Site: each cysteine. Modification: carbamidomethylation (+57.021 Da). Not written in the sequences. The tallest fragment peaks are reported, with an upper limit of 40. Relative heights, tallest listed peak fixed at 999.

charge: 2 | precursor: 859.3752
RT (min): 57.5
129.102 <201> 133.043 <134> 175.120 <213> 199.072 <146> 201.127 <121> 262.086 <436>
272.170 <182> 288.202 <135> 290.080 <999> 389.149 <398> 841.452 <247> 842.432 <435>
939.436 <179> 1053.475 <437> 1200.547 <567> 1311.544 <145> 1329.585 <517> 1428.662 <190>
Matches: {"CEVEFNTSANYMPR": 0.80, "CEVEFNTAANYM(+15.99)PR": 0.10}
More than one sequence is compatible with the scan.
Precursor neutral mass: 1716.736 Da
Ion assignments (top candidate): b2 at 290.08; y10 at 1200.55; y11 at 1329.59; y9 at 1053.48; a2 at 262.09; b3 at 389.15; y1 at 175.12; y12 at 1428.66; y2 at 272.17; y8 at 939.44; a1 at 133.04

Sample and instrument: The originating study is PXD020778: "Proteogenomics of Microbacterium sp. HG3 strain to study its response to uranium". Sample organism: Microbacterium sp. Recorded for this sample: strain: HG3. The sample was digested using trypsin. For these measurements the instrument was Q Exactive HF.